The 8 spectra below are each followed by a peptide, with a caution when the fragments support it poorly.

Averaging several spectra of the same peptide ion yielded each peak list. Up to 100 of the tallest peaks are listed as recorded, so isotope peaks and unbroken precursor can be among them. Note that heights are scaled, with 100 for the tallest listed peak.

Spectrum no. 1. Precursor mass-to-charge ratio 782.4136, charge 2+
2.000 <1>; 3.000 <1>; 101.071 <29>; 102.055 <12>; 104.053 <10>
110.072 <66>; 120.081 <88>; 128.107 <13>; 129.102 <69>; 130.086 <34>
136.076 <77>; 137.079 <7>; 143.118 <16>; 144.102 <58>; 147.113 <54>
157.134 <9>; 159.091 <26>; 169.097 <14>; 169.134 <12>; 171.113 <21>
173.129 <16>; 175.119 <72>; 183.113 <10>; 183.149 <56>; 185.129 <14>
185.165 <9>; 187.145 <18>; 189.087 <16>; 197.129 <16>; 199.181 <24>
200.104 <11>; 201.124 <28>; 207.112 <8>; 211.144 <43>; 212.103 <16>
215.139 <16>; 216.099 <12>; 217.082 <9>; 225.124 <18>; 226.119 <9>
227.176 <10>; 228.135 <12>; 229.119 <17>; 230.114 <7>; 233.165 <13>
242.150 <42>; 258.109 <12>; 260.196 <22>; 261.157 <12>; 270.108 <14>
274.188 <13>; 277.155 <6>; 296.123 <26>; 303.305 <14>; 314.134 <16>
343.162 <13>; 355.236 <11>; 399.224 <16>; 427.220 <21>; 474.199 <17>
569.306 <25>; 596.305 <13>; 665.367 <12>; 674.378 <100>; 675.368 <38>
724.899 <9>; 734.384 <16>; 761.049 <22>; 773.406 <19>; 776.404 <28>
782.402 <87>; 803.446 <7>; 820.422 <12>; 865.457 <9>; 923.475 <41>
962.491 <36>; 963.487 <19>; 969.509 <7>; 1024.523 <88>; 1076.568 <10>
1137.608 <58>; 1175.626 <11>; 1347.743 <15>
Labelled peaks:
ion	m/z
y1	175.119
y6	776.404
y7	923.475
y8	1024.523
y9	1137.608
y9^2+	569.306
y11	1347.743
y11^2+	674.378
y12^2+	724.899
b2	217.082
b3	314.134
b4	427.220
y11-H2O^2+	665.367
b3-H2O	296.123
a2	189.087
a4	399.224
parent-H2O^2+	773.406
parent^2+	782.402
imm(M)	104.053
imm(F)	120.081
Rank 1: DTPILTFMNKLDR (confidence 99%)
Modifications: none
Calculated mass: 1562.8127 Da

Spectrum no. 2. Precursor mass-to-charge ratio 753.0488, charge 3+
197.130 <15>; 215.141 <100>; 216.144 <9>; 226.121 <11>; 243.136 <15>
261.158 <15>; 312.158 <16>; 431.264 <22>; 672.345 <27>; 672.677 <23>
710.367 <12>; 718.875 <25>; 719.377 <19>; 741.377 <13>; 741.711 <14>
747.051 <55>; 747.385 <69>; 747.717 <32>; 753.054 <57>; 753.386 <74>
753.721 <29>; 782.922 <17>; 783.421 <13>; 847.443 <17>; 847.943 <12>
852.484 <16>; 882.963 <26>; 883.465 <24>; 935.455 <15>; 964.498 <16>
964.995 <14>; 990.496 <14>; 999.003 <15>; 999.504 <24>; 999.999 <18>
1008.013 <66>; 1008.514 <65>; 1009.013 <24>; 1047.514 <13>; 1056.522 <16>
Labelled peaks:
ion	m/z
y2	261.158
y4	431.264
y12^2+	718.875
y13^2+	782.922
y14^2+	847.443
y15^2+	882.963
y16^2+	964.498
y17^2+	1008.013
y17^3+	672.345
b2	243.136
b17^2+	999.003
y12-NH3^2+	710.367
y17-NH3^2+	999.504
b3-H2O	312.158
b17-NH3^2+	990.496
b18-NH3^2+	1047.514
a2	215.141
parent-H2O^3+	747.051
parent^3+	753.054
a2 M+1	216.144
y17^3+ M+1	672.677
y12^2+ M+1	719.377
parent-H2O^3+ M+1	747.385
parent-H2O^3+ M+2	747.717
parent^3+ M+1	753.386
parent^3+ M+2	753.721
y13^2+ M+1	783.421
y14^2+ M+1	847.943
y15^2+ M+1	883.465
y16^2+ M+1	964.995
y17-NH3^2+ M+1	999.999
y17^2+ M+1	1008.514
y17^2+ M+2	1009.013
Rank 1: EISYAEKHQNQNRIDGLNK (confidence 90%)
Modifications: none
Calculated mass: 2256.1247 Da

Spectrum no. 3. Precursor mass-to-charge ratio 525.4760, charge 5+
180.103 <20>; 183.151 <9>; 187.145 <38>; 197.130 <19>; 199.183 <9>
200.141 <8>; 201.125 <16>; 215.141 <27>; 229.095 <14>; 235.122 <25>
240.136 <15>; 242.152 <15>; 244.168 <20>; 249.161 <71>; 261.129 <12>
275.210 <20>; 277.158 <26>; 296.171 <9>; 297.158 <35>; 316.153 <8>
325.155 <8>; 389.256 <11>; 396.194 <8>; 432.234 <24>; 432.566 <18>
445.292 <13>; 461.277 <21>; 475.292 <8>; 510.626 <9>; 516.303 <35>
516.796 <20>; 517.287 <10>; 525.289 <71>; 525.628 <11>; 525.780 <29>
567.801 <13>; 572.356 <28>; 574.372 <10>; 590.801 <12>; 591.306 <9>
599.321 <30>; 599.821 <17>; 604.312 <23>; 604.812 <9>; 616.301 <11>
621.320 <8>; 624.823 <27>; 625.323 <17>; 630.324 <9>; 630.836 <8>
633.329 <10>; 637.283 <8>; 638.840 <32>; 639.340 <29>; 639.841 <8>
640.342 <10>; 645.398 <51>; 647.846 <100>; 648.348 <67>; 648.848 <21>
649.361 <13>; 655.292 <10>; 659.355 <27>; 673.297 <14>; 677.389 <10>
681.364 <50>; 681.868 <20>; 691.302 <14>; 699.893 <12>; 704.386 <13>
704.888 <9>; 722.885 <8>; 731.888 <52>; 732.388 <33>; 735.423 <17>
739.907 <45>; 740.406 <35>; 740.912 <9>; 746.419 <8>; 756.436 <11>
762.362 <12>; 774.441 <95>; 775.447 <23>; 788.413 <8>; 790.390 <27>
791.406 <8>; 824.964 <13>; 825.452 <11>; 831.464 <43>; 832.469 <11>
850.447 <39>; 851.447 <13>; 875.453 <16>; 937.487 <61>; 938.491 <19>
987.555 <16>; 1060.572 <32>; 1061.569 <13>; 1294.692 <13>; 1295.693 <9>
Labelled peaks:
ion	m/z
y3	389.256
y5	633.329
y6	762.362
y7	875.453
y9	1060.572
y10^2+	599.321
y11	1294.692
y11^2+	647.846
y11^3+	432.234
y12^2+	704.386
y13^2+	739.907
y15^2+	824.964
b7	691.302
y5-NH3	616.301
y10-NH3^2+	590.801
y11-H2O^2+	638.840
b2-H2O	240.136
b7-H2O	673.297
GNG internal	229.095
GIA internal	242.152
y11^3+ M+1	432.566
y10-NH3^2+ M+1	591.306
y10^2+ M+1	599.821
y11-H2O^2+ M+1	639.340
y11-H2O^2+ M+2	639.841
y11-H2O^2+ M+3	640.342
y11^2+ M+1	648.348
y11^2+ M+2	648.848
y11^2+ M+3	649.361
y12^2+ M+1	704.888
y13^2+ M+1	740.406
y13^2+ M+2	740.912
y15^2+ M+1	825.452
y9 M+1	1061.569
y11 M+1	1295.693
Rank 1: EKMGSTGIGNGIAIPHGKLEEDTLR (confidence 99%)
Modifications: none
Calculated mass: 2622.3435 Da

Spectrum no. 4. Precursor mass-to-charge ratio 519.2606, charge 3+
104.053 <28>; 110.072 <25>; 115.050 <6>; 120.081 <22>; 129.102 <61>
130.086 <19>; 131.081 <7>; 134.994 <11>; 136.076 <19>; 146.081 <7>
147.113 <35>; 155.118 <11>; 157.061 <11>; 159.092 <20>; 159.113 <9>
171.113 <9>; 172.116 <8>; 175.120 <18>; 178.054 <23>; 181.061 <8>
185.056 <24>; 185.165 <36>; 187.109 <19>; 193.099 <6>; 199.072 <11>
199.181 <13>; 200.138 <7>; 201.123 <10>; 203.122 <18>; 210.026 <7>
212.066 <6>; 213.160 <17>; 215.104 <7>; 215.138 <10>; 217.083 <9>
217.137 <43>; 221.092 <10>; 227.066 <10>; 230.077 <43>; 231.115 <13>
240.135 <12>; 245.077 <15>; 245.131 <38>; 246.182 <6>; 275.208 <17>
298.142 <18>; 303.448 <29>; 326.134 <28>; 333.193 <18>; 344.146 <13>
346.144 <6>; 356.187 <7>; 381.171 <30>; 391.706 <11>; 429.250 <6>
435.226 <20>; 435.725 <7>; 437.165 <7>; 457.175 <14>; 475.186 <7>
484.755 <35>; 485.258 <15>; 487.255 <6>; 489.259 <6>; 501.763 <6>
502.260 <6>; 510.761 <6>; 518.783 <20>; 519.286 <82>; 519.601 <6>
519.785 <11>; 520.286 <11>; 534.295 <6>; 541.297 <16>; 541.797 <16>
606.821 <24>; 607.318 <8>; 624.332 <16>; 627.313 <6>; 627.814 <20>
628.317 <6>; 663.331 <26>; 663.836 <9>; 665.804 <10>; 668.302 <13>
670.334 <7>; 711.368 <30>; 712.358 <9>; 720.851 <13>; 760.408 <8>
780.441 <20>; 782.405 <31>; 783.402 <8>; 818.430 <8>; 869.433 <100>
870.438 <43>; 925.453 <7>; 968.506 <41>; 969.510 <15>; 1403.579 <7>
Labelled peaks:
ion	m/z
y1	147.113
y2	275.208
y5	624.332
y6	711.368
y6^2+	356.187
y7	782.405
y7^2+	391.706
y8	869.433
y8^2+	435.226
y9	968.506
y9^2+	484.755
y10^2+	541.297
y11^2+	606.821
b2	245.077
b3	344.146
b4	475.186
y1-H2O	129.102
y1-NH3	130.086
b2-H2O	227.066
b3-H2O	326.134
b4-H2O	457.175
a2	217.083
DVM internal	346.144
SGYE internal	437.165
imm(M)	104.053
imm(Y)	136.076
y8^2+ M+1	435.725
y9^2+ M+1	485.258
y10^2+ M+1	541.797
y11^2+ M+1	607.318
y7 M+1	783.402
y8 M+1	870.438
y9 M+1	969.510
Rank 1: EDVMIVSASGYEKK (confidence 99%)
Modifications: none
Calculated mass: 1554.7600 Da

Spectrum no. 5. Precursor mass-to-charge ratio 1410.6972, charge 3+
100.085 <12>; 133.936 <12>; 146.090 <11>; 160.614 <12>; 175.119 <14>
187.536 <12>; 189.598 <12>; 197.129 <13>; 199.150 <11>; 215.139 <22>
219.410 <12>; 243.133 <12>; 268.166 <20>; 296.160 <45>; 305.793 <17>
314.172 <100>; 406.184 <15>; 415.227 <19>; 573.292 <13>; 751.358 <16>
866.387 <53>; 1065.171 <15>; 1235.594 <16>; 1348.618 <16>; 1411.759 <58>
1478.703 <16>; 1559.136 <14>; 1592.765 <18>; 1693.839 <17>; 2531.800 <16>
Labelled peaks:
ion	m/z
y1	175.119
y3	406.184
y8	866.387
y11	1235.594
y14	1592.765
b2	243.133
b3	314.172
y25-NH3^2+	1348.618
b3-H2O	296.160
a2	215.139
Rank 1: EIAITFATAGASVVVSDINADAAN[+0.9840]HVVDEIQQLGGQAFAC[+57.0215]R (confidence 30%) / EIAITFATAGASVVVSDIN[+0.9840]ADAANHVVDEIQQLGGQAFAC[+57.0215]R (confidence 30%) / another sequence or form (confidence 40%)

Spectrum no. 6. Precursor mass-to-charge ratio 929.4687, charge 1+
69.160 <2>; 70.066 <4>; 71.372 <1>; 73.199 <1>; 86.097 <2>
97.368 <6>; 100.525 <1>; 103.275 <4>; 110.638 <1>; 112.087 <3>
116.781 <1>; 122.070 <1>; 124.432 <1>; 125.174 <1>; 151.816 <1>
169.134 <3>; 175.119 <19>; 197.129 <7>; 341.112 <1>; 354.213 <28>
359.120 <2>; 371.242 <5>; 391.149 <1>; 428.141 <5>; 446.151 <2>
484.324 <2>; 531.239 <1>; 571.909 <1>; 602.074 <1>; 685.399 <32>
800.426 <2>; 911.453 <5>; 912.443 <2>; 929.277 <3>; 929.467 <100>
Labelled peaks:
ion	m/z
y1	175.119
y3	371.242
y4	484.324
y6	685.399
y7	800.426
b3	359.120
b4	446.151
b4-H2O	428.141
parent-H2O	911.453
parent-NH3	912.443
parent	929.467
PV-CO internal	169.134
PV internal	197.129
imm(P)	70.066
imm(L/I)	86.097
imm(R-NH3)	112.087
Rank 1: EDNSLPVR (confidence 99%)
Modifications: none
Calculated mass: 928.4614 Da

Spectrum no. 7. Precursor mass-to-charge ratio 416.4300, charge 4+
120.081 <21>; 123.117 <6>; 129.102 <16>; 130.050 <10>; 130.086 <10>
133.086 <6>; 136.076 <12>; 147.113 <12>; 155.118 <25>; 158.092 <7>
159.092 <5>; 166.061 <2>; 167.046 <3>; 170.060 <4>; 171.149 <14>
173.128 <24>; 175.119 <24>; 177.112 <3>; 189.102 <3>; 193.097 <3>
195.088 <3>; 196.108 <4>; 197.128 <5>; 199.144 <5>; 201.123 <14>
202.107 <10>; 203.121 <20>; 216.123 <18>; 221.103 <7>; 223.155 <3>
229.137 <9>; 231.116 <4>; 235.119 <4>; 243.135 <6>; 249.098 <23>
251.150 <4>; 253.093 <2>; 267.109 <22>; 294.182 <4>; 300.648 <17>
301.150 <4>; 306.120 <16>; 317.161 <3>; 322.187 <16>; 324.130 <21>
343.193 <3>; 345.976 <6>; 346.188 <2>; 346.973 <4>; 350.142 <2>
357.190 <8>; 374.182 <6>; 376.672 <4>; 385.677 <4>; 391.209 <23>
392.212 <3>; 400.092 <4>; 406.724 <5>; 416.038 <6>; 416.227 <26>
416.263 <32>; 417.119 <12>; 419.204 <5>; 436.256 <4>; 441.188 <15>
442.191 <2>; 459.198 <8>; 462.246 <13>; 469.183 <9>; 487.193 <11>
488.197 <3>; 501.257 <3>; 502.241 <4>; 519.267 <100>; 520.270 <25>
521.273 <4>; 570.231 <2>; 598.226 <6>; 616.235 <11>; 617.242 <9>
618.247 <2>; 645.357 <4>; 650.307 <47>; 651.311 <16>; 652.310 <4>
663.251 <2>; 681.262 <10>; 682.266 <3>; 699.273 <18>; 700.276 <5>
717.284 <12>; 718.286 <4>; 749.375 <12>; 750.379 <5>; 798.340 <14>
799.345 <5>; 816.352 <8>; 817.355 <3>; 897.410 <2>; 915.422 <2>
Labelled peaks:
ion	m/z
y1	175.119
y2	322.187
b2	267.109
b3	324.130
b4	487.193
b5	616.235
b6	717.284
b7	816.352
b8	915.422
y1-NH3	158.092
y3-H3PO4	391.209
y3-H3PO4^2+	196.108
y4-H3PO4	462.246
y5-H3PO4	519.267
y6-H3PO4	650.307
y7-H3PO4	749.375
b2-H2O	249.098
b3-H2O	306.120
b4-H2O	469.183
b5-H2O	598.226
b6-H2O	699.273
b6-H2O^2+	350.142
b7-H2O	798.340
b8-H2O	897.410
a4	459.198
VV-CO internal	171.149
TV-CO internal	173.128
HG internal	195.088
VV internal	199.144
TV internal	201.123
VM-CO internal	203.121
VM internal	231.116
imm(F)	120.081
imm(Y)	136.076
y3-H3PO4 M+1	392.212
b4 M+1	488.197
y5-H3PO4 M+1	520.270
y5-H3PO4 M+2	521.273
y6-H3PO4 M+1	651.311
y6-H3PO4 M+2	652.310
b6-H2O M+1	700.276
b6 M+1	718.286
y7-H3PO4 M+1	750.379
b7-H2O M+1	799.345
b7 M+1	817.355
Rank 1: EHGYETVVMGAS[+79.9663]FR (confidence 99%)
Modifications: phosphorylation on S12
Calculated mass: 1661.6909 Da

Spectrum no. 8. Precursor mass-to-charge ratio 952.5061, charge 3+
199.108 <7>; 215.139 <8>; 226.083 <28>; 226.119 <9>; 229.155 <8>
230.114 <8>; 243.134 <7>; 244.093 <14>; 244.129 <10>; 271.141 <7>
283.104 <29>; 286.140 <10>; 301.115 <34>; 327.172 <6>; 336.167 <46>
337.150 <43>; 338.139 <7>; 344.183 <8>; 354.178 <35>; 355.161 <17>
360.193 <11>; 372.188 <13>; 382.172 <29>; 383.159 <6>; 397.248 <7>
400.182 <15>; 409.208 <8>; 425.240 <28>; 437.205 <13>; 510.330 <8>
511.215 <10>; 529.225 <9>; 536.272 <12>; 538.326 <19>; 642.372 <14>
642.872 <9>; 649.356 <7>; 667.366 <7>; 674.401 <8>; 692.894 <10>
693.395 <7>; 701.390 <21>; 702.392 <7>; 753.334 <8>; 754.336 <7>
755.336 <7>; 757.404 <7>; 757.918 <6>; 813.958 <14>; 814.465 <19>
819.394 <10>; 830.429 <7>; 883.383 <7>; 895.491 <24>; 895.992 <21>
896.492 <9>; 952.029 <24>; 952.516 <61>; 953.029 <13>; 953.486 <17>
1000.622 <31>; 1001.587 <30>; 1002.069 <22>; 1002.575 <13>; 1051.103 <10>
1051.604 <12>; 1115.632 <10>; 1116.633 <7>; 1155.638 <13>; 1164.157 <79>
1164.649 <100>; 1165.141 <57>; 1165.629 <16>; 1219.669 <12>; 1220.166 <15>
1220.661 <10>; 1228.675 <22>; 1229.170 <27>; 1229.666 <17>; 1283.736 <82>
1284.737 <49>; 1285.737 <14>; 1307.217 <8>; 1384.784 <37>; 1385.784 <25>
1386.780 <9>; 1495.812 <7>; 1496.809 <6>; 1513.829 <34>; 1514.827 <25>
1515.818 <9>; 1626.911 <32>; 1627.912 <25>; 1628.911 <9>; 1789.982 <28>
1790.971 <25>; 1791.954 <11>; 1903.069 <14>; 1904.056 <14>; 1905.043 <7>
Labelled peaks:
ion	m/z
y9	1000.622
y10	1115.632
y12	1283.736
y12^2+	642.372
y13	1384.784
y13^2+	692.894
y14	1513.829
y15	1626.911
y15^2+	813.958
y16	1789.982
y16^2+	895.491
y17	1903.069
y19^2+	1051.103
y21^2+	1164.157
y22^2+	1228.675
b2	244.093
b3	301.115
b4	400.182
b5	529.225
y14-H2O	1495.812
y21-NH3^2+	1155.638
y22-H2O^2+	1219.669
b2-H2O	226.083
b3-H2O	283.104
b4-H2O	382.172
b4-NH3	383.159
b5-H2O	511.215
a4	372.188
parent^3+	952.516
TP internal	199.108
TL internal	215.139
AAT-H2O internal	226.119
LE internal	243.134
AAT internal	244.129
NGV internal	271.141
GVE internal	286.140
LET internal	344.183
PADA internal	355.161
PEVV internal	425.240
PEVVL internal	538.326
PEVVLY internal	701.390
y12^2+ M+1	642.872
y13^2+ M+1	693.395
PEVVLY internal M+1	702.392
y15^2+ M+1	814.465
y16^2+ M+1	895.992
y16^2+ M+2	896.492
y19^2+ M+1	1051.604
y10 M+1	1116.633
y21^2+ M+1	1164.649
y21^2+ M+2	1165.141
y21^2+ M+3	1165.629
y22-H2O^2+ M+1	1220.166
y22-H2O^2+ M+2	1220.661
y22^2+ M+1	1229.170
y22^2+ M+2	1229.666
y12 M+1	1284.737
y12 M+2	1285.737
y13 M+1	1385.784
y13 M+2	1386.780
y14-H2O M+1	1496.809
y14 M+1	1514.827
y14 M+2	1515.818
y15 M+1	1627.912
y15 M+2	1628.911
y16 M+1	1790.971
y16 M+2	1791.954
y17 M+1	1904.056
y17 M+2	1905.043
Rank 1: ENGVEPEVVLYLETPADAATLRDLLK (confidence 99%)
Modifications: none
Calculated mass: 2854.4964 Da

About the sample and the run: The specimen is from Escherichia coli. Tandem mass spectra were obtained by HCD.